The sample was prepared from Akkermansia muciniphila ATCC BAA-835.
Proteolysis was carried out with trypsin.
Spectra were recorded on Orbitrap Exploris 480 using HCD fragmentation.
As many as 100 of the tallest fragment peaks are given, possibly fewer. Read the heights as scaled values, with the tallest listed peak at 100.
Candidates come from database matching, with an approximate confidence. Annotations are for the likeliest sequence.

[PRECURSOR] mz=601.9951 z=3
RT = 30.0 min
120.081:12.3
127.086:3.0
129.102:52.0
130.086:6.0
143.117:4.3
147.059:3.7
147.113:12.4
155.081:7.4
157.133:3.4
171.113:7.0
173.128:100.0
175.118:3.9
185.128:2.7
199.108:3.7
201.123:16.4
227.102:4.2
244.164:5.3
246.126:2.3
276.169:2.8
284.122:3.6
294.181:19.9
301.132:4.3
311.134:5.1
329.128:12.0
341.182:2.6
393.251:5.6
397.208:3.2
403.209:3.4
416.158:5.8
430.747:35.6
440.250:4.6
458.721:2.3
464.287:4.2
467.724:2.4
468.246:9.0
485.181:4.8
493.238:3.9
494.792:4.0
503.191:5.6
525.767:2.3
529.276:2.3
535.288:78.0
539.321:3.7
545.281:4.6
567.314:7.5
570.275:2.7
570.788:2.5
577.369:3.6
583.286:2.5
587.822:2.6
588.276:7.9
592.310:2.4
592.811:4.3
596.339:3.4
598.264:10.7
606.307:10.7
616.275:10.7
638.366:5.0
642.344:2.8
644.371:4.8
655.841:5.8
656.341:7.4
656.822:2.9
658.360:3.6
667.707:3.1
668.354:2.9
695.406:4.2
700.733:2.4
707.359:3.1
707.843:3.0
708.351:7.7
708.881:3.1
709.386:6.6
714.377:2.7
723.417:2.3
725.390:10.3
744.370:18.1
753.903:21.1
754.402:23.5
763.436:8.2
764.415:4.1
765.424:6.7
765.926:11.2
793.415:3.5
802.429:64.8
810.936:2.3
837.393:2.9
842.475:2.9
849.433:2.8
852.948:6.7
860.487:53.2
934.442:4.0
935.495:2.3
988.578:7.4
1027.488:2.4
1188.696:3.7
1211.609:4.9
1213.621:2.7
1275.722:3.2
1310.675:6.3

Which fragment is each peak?
y1 +K 147.11, y2 +F 294.18, y3 +V 393.25, y4 +A 464.29, y5 +L 577.37, y7 +GE 763.44, y8 +P 860.49, y8²⁺ 430.75, y9 +K 988.58, y9²⁺ 494.79, y11 +SL 1188.70, y12 +S 1275.72, y12²⁺ 638.37, y13²⁺ +C(pam) 725.39, y14²⁺ +G 753.90, y15²⁺ +P 802.43, y15³⁺ 535.29, b2 +SL 201.12, b6 616.28, y1-H2O 129.10, y1-NH3 130.09, y2-H2O 276.17, y8-H2O 842.48, y15-H2O²⁺ 793.42, b6-H2O 598.26, a2 173.13, a6 588.28, int PG-CO 127.09, int AV-CO 143.12, int PG 155.08, int LA-CO 157.13, int AV 171.11, int LA 185.13, int PGE 284.12, int PGC(pam) 329.13, int PGEL 397.21, int PGC(pam)S 416.16, int PGELA 468.25, int PGC(pam)SS 503.19, int PGELAV 567.31, imm(F) 120.08, y14²⁺ M+1 754.40

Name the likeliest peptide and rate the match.
#1 SLPGC(pam)SSLKPGELAVFK | 90%